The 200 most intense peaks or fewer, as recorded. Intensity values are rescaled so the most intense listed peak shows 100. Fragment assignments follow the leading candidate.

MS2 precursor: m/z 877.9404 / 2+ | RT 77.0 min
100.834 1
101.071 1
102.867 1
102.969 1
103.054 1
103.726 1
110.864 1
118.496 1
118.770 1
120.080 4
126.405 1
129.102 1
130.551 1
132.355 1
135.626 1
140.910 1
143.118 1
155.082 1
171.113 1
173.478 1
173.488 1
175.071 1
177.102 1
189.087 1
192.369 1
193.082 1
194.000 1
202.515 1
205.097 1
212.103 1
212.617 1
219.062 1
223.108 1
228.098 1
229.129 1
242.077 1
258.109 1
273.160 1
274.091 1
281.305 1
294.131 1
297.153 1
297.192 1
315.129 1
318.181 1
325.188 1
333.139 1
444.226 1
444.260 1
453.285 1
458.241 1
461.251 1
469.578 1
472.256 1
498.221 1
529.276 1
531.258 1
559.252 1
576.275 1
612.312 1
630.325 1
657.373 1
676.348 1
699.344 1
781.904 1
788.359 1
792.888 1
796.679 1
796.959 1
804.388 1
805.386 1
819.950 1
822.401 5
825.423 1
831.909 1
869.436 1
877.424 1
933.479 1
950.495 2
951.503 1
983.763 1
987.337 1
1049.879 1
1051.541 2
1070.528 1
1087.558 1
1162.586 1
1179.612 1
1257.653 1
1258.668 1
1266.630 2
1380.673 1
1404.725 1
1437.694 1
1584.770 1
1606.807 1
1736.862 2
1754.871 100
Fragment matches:
| m/z | ion |
|---|---|
| 101.071 | imm Q |
| 120.080 | imm F |
| 143.118 | a(2) |
| 171.113 | b(2) |
| 175.071 | y(2)-H2O |
| 193.082 | y(2) |
| 294.131 | y(3) |
| 318.181 | b(3) |
| 333.139 | y(4)-H2O |
| 458.241 | b(9)-H2O++ |
| 498.221 | y(5) |
| 559.252 | b(6)-NH3 |
| 576.275 | b(6) |
| 781.904 | b(16)++ |
| 788.359 | b(8)-NH3 |
| 792.888 | y(16)++ |
| 804.388 | y(9)-H2O |
| 805.386 | y(9)-H2O isotope |
| 822.401 | y(9) |
| 825.423 | b(17)++ |
| 933.479 | b(9) |
| 950.495 | y(10) |
| 951.503 | y(10) isotope |
| 1051.541 | y(11) |
| 1070.528 | b(11)-NH3 |
| 1087.558 | b(11) |
| 1162.586 | y(12)-NH3 |
| 1179.612 | y(12) |
| 1257.653 | b(13) |
| 1266.630 | y(13) |
| 1380.673 | y(14) |
| 1404.725 | b(14) |
| 1437.694 | y(15) |
| 1584.770 | y(16) |
| 1754.871 | precursor |
Match: GLFGNSQTKPGGLFGTSS
Chance of being right: 90%
Modifications: none
Formula: C77H119N21O26
Monoisotopic mass: 1753.8635 Da
Matched intensity: 86%
Cleavages seen: 14 of 17
Protein match: Nuclear pore complex protein Nup98-Nup96 (NUP98, P52948)
Observed mass: 1753.866 Da

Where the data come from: The sample originates from Homo sapiens. The sample: run type: fraction series; strain: SK-N-MC expressing HLA-A*02:01; material: cells; health: Ewing sarcoma; treatment: untreated; extract: HLA class I peptides (bb7.2 immunoprecipitation); fraction: 7. No protease was used to prepare these peptides. Measured on Orbitrap Fusion.